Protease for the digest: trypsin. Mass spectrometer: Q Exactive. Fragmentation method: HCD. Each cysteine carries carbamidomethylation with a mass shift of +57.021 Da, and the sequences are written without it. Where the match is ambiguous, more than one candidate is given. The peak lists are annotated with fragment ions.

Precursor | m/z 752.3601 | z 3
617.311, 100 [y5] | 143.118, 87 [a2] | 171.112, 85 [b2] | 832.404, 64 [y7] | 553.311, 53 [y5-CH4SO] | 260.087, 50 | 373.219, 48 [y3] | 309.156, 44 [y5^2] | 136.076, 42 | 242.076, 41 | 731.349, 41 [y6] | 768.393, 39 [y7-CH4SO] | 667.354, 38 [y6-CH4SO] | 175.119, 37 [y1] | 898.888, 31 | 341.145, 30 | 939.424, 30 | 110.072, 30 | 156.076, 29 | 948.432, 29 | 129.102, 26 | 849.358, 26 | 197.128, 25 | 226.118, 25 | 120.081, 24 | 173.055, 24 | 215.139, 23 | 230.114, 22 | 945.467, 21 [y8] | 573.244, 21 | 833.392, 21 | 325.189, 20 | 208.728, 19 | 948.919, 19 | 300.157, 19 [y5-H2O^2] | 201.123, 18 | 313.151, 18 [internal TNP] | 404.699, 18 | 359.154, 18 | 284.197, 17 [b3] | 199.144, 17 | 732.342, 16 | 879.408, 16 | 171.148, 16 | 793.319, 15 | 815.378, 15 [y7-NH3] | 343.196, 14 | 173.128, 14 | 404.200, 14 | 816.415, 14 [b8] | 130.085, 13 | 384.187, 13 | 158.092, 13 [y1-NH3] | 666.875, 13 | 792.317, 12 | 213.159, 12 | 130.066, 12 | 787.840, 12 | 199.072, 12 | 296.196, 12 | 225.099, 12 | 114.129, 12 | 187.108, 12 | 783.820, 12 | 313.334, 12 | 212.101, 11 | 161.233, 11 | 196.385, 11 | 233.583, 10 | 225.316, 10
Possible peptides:
1. AVITATQMMESM[Oxidation]ITNPM[Oxidation]PTR | possible, 40%
2. AVITATQMM[Oxidation]ESMITNPM[Oxidation]PTR | unlikely, 35%
3. AVITATQM[Oxidation]MESMITNPM[Oxidation]PTR | unlikely, 10%